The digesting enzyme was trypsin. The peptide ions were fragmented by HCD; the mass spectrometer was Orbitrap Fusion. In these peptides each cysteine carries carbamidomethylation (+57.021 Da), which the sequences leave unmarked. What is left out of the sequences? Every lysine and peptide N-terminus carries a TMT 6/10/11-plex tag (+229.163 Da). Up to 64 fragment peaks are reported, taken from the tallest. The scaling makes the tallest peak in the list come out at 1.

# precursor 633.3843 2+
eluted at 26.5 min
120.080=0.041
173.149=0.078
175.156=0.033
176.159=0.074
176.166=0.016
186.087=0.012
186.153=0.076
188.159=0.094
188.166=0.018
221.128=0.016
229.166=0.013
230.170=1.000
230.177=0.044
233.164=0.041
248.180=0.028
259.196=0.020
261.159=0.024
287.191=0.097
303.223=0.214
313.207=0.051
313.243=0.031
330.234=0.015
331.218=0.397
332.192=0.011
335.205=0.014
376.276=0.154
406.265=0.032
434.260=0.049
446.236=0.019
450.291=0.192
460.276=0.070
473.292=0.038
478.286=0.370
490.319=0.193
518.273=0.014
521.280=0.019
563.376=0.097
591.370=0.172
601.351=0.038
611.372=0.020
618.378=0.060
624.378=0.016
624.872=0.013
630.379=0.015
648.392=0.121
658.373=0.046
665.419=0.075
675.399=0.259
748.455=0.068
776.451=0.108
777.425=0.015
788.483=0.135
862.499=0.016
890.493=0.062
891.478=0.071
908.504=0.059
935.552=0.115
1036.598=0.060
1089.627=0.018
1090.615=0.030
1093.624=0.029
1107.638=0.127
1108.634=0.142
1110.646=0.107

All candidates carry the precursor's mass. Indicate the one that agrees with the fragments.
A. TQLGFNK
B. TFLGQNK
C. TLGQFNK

The answer is B. Compare the matched b and y ions: 6 for A, 12 for B and 6 for C.

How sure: very strong
What each peak is: 230.170 (tag ion) | 331.218 (b1) | 478.286 (b2) | 675.399 (y4) | 303.223 (a1) | 490.319 (y2) | 450.291 (a2) | 591.370 (b3) | 376.276 (y1) | 788.483 (y5) | 648.392 (b4) | 935.552 (y6) | 776.451 (b5) | 563.376 (a3) | 460.276 (b2-H2O) | 748.455 (a5) | 890.493 (b6) | 618.378 (y3) | 658.373 (y4-NH3) | 120.080 (imm(F)) | 233.164 (internal FL-CO) | 473.292 (y2-NH3) | 601.351 (y3-NH3) | 261.159 (internal FL) | 862.499 (a6) | 624.378 (p-H2O++) | 630.379 (b4-H2O) | 624.872 (p-NH3++) | 186.087 (internal GQ)